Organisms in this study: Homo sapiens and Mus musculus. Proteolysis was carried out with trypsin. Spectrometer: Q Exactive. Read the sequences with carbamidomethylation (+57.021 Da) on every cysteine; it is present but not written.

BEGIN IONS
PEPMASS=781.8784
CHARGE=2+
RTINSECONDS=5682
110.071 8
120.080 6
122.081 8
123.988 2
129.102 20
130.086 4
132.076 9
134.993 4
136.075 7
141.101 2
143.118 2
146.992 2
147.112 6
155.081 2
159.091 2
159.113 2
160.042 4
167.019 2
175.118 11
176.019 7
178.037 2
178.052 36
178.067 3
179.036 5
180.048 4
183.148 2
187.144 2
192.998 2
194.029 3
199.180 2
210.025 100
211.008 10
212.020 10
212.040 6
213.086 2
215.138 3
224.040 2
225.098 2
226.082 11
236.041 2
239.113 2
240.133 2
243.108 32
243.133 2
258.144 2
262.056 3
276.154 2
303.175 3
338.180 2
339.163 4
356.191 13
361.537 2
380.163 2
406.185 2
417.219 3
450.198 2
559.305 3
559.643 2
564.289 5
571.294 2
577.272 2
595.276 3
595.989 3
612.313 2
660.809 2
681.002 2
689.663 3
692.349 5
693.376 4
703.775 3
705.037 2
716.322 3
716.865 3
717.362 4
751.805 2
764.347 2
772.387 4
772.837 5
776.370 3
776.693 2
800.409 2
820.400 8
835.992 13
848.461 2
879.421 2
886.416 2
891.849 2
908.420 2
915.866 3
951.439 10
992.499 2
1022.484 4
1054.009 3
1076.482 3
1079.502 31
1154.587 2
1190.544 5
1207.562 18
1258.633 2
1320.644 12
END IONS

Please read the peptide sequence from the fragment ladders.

Precursor record: m/z 781.8784 | charge 2+ | neutral mass 1561.742 Da.

y series read C-terminus first; origin at water plus a proton (19.018):
y1 175.118: +156.100 = R
y2 303.175: +128.057 = Q
y3 417.219: +114.044 = N
y4 564.289: +147.070 = F
y5 692.349: +128.060 = Q
y6 820.400: +128.051 = Q
y7 951.439: +131.039 = M
y8 1022.484: +71.045 = A
y9 1079.502: +57.018 = G
y10 1207.562: +128.060 = Q
y11 1320.644: +113.082 = L/I
Gap from the last y ion to MH+: 242.11 = a gap that may be N + Q (this step gives no order)

The b ladder begins at 1.007 (a proton) and is read from the N-terminus:
b2 243.108: +242.101 = a gap that may be N + Q (this step gives no order)
b3 356.191: +113.083 = L/I
b? 612.313: +256.122 = possibly Q + Q

Putting the steps together: [242.101]LQGAMQQFNQR. This is not a full sequence. Mass does not tell L from I, so L stands for either.

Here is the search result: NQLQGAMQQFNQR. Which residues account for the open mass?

Gap 242.101 -> NQ (242.102)
Calculated mass 1561.742 Da; observed 1561.742 Da.

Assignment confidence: 99%
Peak assignments:
* 120.080 = immonium F
* 175.118 = y1
* 225.098 = b2-H2O
* 226.082 = b2-NH3
* 243.108 = b2
* 303.175 = y2
* 338.180 = b3-H2O
* 339.163 = b3-NH3
* 356.191 = b3
* 417.219 = y3
* 564.289 = y4
* 595.276 = b6-NH3
* 612.313 = b6
* 692.349 = y5
* 820.400 = y6
* 951.439 = y7
* 1022.484 = y8
* 1079.502 = y9
* 1190.544 = y10-NH3
* 1207.562 = y10
* 1320.644 = y11